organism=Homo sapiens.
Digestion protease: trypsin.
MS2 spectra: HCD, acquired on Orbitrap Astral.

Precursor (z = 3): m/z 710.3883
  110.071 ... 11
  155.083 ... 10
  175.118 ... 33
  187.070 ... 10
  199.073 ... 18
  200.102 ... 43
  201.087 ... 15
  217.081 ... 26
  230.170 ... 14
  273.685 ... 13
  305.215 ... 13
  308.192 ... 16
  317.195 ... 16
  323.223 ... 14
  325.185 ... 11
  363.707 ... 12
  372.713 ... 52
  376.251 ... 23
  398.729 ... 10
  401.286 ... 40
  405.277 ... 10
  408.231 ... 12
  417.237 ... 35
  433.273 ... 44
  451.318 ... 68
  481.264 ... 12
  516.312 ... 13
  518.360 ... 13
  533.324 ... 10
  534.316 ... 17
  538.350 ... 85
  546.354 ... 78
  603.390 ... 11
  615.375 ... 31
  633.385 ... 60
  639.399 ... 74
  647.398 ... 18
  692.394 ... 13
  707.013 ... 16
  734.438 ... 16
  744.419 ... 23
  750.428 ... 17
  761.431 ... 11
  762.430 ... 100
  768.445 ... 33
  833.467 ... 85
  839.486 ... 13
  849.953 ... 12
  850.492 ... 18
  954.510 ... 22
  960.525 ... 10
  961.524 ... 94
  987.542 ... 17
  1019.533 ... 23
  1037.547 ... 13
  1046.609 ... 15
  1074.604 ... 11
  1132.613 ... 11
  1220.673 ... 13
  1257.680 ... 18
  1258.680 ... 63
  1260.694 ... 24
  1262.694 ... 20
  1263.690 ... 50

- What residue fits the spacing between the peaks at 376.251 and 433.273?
  They sit 57.022 apart, and that matches glycine (G) (residue mass 57.021).

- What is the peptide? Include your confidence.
  [TMTpro]-AGISEAQLTDAETSK[TMTpro] [very high]

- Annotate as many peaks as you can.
  m/z 187.070: int DA
m/z 199.073: int SE-H2O
m/z 200.102: int AQ
m/z 201.087: int EA
m/z 217.081: int SE
m/z 305.215: whole tag
m/z 376.251: b1
m/z 405.277: a2
m/z 433.273: b2
m/z 451.318: y1
m/z 518.360: a3
m/z 538.350: y2
m/z 546.354: b3
m/z 615.375: b4-H2O
m/z 633.385: b4
m/z 639.399: y3
m/z 734.438: a5
m/z 744.419: b5-H2O
m/z 750.428: y4-H2O
m/z 762.430: b5
m/z 768.445: y4
m/z 833.467: b6
m/z 839.486: y5
m/z 954.510: y6
m/z 961.524: b7
m/z 1037.547: y7-H2O
m/z 1046.609: a8
m/z 1074.604: b8

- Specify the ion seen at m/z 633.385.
  The ion at m/z 633.385 is b4, corresponding to the first 4 residues (AGIS), charge 1+.